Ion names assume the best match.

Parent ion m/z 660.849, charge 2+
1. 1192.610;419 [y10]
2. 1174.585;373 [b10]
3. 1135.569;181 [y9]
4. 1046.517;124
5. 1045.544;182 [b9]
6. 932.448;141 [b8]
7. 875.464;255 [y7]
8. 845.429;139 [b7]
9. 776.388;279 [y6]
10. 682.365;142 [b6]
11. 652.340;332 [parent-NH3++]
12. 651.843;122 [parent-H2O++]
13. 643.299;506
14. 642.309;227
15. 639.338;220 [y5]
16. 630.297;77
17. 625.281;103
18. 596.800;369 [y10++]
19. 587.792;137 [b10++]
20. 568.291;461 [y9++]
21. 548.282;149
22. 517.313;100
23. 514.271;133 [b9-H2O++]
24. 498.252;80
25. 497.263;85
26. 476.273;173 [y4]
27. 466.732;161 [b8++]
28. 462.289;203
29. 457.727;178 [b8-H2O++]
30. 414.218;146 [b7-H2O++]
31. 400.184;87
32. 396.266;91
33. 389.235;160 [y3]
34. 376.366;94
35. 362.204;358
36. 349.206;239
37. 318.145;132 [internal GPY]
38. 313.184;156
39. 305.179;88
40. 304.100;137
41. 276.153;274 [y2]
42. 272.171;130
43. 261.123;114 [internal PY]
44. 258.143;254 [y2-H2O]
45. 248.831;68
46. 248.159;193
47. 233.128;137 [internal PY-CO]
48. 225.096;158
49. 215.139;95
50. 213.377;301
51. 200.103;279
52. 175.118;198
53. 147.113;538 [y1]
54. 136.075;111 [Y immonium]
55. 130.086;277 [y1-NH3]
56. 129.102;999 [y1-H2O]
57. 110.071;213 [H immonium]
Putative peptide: KGPYVHYSLEK, probability 99%
Modified residues: none
Formula: C62H93N15O17
Calculated mass: 1319.6874 Da
Explained intensity: 64%
Cleavages seen: 9 of 10
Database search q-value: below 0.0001
Precursor neutral mass: 1319.683 Da

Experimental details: Organism of origin: Maribacter sp. MAR_2009_72. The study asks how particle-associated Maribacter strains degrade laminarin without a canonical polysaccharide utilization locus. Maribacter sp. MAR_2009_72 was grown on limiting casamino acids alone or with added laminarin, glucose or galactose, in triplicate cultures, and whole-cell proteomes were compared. Experimental condition: strain: MAR_2009_72 (DSM 29384); material: cells; medium: HaHa_100V with 0.3 g/L casamino acids; treatment: galactose; dose: 2 g/L; time: harvest at OD600 0.25. Enzymatic digestion was performed using trypsin. Precursors were fragmented using HCD; instrument: Q Exactive HF.